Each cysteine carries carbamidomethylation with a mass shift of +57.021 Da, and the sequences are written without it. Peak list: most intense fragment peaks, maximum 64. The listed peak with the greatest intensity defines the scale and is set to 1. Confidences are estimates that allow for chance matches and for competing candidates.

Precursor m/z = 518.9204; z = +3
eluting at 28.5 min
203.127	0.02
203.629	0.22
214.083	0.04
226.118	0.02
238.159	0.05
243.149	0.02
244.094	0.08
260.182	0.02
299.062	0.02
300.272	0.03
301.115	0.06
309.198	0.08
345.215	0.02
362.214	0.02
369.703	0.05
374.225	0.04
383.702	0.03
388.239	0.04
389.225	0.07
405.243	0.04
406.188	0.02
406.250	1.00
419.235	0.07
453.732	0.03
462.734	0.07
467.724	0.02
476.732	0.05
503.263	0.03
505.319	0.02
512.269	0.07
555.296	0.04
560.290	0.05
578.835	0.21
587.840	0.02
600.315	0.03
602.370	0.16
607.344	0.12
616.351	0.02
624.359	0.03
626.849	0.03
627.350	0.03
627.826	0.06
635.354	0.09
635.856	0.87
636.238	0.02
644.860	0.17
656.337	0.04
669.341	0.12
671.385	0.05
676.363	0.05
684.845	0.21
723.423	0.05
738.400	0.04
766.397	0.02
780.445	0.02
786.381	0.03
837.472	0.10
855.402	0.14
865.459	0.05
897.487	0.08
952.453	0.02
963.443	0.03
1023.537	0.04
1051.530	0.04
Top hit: DAGGPR[Label:13C(6)]PES[Phospho]PVPAGR[Label:13C(6)]
How sure: 99%
Mods: a heavy SILAC label on R6, phosphorylation on S9 and a heavy SILAC label on R15 | Molecular formula: C49[13C]12H100N21O24P | Calculated mass: 1553.7390 Da | Precursor error: +0.2 ppm | Intensity explained: 70% | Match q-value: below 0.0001 | From protein: Phosphatidylserine synthase 2 (PTDSS2, Q9BVG9) | Species: Homo sapiens | Order not shown by the fragments: D1-A2, P5-R6, P7-E8, G14-R15
Interpreted peaks: {"406.250": "y(4)", "635.856": "y(13)-H3PO4^2", "203.629": "y(4)^2", "684.845": "y(13)^2", "578.835": "y(11)-H3PO4^2", "602.370": "y(6)", "855.402": "b(9)-H3PO4", "607.344": "y(12)-H3PO4^2", "309.198": "y(3)", "244.094": "b(3)", "897.487": "y(9)-H3PO4", "389.225": "y(4)-NH3", "627.826": "y(11)^2", "301.115": "b(4)", "476.732": "b(10)-H3PO4^2", "238.159": "y(2)", "560.290": "b(6)", "388.239": "y(4)-H2O", "374.225": "int(GGPR[Label:13C(6)])", "1051.530": "b(11)-H3PO4", "656.337": "y(12)^2", "786.381": "b(8)", "505.319": "y(5)", "226.118": "int(PAG)", "952.453": "b(10)-H3PO4", "260.182": "int(PR[Label:13C(6)])"}

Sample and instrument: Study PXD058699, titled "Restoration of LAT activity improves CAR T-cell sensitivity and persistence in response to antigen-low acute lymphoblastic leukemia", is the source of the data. Material from Homo sapiens was analysed. Sample details: strain: Jurkat (CD22BBz CAR clone) co-incubated with NALM6; material: cells; time: 15 min co-incubation; extract: phosphopeptides (TiO2 and Fe-NTA enrichment); fraction: high pH fraction 5. Enzymatic digestion was performed using trypsin. How were the spectra acquired? On Q Exactive HF-X, using HCD.